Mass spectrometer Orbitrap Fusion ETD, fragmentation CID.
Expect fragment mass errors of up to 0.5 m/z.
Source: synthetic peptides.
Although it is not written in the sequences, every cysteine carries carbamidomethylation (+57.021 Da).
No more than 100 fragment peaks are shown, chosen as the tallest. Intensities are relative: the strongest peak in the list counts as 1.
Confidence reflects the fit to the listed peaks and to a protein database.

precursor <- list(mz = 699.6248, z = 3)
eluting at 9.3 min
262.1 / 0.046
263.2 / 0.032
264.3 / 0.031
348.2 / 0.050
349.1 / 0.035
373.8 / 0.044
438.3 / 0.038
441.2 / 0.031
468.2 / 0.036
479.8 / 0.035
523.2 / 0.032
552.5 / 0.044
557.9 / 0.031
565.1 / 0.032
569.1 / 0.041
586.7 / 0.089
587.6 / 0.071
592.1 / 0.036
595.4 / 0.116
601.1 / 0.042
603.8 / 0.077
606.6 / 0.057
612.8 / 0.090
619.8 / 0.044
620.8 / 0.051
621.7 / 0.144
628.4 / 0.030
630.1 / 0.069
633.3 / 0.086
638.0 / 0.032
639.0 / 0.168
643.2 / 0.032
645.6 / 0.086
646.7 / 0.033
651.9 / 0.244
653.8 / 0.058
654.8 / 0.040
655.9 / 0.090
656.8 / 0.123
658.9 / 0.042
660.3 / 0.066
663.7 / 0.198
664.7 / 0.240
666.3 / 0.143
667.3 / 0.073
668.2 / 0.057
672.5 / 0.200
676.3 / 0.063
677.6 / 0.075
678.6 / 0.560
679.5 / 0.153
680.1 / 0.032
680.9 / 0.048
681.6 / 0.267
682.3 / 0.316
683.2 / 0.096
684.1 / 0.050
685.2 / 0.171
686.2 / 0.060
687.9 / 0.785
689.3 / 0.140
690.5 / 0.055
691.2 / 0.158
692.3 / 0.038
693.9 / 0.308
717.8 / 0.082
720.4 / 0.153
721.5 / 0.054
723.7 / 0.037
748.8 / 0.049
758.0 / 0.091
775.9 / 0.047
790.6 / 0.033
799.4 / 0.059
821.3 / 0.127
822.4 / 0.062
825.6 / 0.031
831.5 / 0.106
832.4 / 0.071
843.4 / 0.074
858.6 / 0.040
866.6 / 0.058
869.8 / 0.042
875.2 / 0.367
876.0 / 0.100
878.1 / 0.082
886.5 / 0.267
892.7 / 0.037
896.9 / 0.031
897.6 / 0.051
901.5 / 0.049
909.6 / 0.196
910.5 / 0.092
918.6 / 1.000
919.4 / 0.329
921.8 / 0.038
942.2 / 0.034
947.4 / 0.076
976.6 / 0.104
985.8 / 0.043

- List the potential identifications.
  {"TCSSM[+15.9949]TSHGSSHTSGVESGGK": "very high"}

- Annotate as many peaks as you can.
  918.6 y19^2, 875.2 y18^2 or b17^2, 693.9 prec-18^3, 663.7 y14^2, 639.0 b12^2, 720.4 y8, 666.3 y20^3 or b6-18, 689.3 b13^2, 821.3 y9, 595.4 y13^2, 831.5 y17^2, 758.0 y16^2, 633.3 y7, 822.4 y9 iso1, 721.5 y8 iso1, 348.2 y4, 262.1 b2

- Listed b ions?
  b2, b12 and b13.

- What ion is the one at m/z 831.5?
  The ion observed at m/z 831.5 is y17^2. It represents the last 17 residues (MTSHGSSHTSGVESGGK), charge 2+.